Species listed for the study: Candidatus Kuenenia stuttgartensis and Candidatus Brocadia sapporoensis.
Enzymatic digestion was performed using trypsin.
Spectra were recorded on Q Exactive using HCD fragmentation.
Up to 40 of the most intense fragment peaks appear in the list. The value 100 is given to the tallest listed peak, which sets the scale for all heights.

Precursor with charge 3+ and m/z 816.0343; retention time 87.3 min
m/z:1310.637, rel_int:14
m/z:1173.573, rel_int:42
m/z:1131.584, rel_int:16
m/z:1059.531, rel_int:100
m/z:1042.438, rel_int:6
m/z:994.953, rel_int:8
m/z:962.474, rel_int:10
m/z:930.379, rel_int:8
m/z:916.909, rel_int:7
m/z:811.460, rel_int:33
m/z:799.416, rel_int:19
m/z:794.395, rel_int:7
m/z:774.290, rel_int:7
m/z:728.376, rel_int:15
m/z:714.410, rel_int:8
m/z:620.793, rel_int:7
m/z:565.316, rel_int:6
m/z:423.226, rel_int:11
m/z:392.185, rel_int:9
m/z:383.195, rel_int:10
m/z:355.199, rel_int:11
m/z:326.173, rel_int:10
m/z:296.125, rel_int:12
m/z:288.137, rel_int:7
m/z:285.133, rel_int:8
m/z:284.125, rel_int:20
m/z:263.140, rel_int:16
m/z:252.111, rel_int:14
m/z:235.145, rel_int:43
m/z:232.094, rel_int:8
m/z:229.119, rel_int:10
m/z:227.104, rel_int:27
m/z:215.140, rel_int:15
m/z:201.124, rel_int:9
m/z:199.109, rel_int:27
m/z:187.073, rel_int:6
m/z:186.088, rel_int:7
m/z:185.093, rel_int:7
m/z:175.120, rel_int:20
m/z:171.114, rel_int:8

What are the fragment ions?
175.120: y1 +R; 565.316: y4 +NLY; 728.376: y5 +Y; 799.416: y6 +A; 962.474: y7 +Y; 1059.531: y8 +P; 1173.573: y9 +N; 1310.637: y10 +H; 916.909: y14²⁺; 994.953: y16²⁺ +GV; 232.094: b3 +SGS; 284.125: internal PEG; 288.137: internal GVM; 383.195: internal PEGV

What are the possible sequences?
* SGSPEGVMDEFHNPYAYNLYR, almost certain, 99%

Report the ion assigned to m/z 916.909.
Ion y14²⁺ is the peak at m/z 916.909: the last 14 residues (MDEFHNPYAYNLYR), charge 2+.

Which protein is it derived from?
Hydrazine synthase subunit alpha (kuste2861, Q1Q0T2, Kuenenia stuttgartiensis), residues 196 to 216.

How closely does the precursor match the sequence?
Against the calculated m/z of 816.0305, the error is +4.7 ppm.

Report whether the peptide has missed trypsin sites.
Zero missed sites.